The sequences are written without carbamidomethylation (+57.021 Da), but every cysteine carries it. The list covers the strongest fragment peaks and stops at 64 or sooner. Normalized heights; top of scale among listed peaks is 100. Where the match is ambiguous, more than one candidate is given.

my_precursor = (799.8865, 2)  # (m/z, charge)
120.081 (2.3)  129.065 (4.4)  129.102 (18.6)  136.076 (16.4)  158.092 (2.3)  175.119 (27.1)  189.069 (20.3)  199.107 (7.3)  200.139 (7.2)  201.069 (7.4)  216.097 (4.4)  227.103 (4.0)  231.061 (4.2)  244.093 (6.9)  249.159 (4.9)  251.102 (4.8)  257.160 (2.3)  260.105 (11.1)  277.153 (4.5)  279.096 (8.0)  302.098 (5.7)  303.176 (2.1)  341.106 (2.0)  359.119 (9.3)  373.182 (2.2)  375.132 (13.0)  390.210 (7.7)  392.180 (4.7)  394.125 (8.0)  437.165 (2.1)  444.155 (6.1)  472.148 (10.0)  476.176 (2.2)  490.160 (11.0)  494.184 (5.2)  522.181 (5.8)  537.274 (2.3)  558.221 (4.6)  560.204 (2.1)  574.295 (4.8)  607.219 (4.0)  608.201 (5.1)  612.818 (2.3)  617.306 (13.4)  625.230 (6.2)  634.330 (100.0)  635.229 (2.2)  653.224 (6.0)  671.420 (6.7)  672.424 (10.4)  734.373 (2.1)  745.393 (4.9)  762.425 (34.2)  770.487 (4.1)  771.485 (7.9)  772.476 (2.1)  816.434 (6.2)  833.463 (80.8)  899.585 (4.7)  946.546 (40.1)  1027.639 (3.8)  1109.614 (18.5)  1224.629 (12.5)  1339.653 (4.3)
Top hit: MGADDYIAKPFSQR
Assignment confidence: 0.99
Lower-ranked matches: none close
Modifications: none | Chemical formula: C70H107N19O22S | Calculated monoisotopic mass: 1597.7559 Da | Intensity explained: 81% | Bonds covered: 13 of 13 | Order not fixed by the main ion series: none
Peak annotations:
120.081 (2.3)[immonium F]  129.065 (4.4)[int. GA]  129.102 (18.6)[?]  136.076 (16.4)[immonium Y]  158.092 (2.3)[y1-NH3]  175.119 (27.1)[y1]  189.069 (20.3)[b2]  199.107 (7.3)[?]  200.139 (7.2)[int. AK]  201.069 (7.4)[?]  216.097 (4.4)[int. SQ]  227.103 (4.0)[?]  231.061 (4.2)[int. DD]  244.093 (6.9)[int. GAD]  249.159 (4.9)[int. YI-CO]  251.102 (4.8)[int. DY-CO]  257.160 (2.3)[?]  260.105 (11.1)[b3]  277.153 (4.5)[int. YI]  279.096 (8.0)[int. DY]  302.098 (5.7)[int. ADD]  303.176 (2.1)[y2]  341.106 (2.0)[?]  359.119 (9.3)[int. GADD]  373.182 (2.2)[y3-NH3]  375.132 (13.0)[b4]  390.210 (7.7)[y3]  392.180 (4.7)[int. DYI]  394.125 (8.0)[int. DDY]  437.165 (2.1)[?]  444.155 (6.1)[?]  472.148 (10.0)[b5-H2O]  476.176 (2.2)[?]  490.160 (11.0)[b5]  494.184 (5.2)[?]  522.181 (5.8)[?]  537.274 (2.3)[y4]  558.221 (4.6)[?]  560.204 (2.1)[?]  574.295 (4.8)[?]  607.219 (4.0)[?]  608.201 (5.1)[?]  612.818 (2.3)[y10^2]  617.306 (13.4)[y5-NH3]  625.230 (6.2)[a6]  634.330 (100.0)[y5]  635.229 (2.2)[?]  653.224 (6.0)[b6]  671.420 (6.7)[?]  672.424 (10.4)[?]  734.373 (2.1)[y13^2]  745.393 (4.9)[y6-NH3]  762.425 (34.2)[y6]  770.487 (4.1)[?]  771.485 (7.9)[?]  772.476 (2.1)[?]  816.434 (6.2)[y7-NH3]  833.463 (80.8)[y7]  899.585 (4.7)[?]  946.546 (40.1)[y8]  1027.639 (3.8)[?]  1109.614 (18.5)[y9]  1224.629 (12.5)[y10]  1339.653 (4.3)[y11]

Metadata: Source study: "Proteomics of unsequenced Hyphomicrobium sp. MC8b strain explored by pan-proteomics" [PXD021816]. The sample was prepared from Hyphomicrobium sp. MC8b. The sample: strain: MC8b; material: cells; medium: mineral minimal medium; time: exponential phase; genome: PRJEB40967. Protease: trypsin. Instrument for these spectra: Q Exactive HF.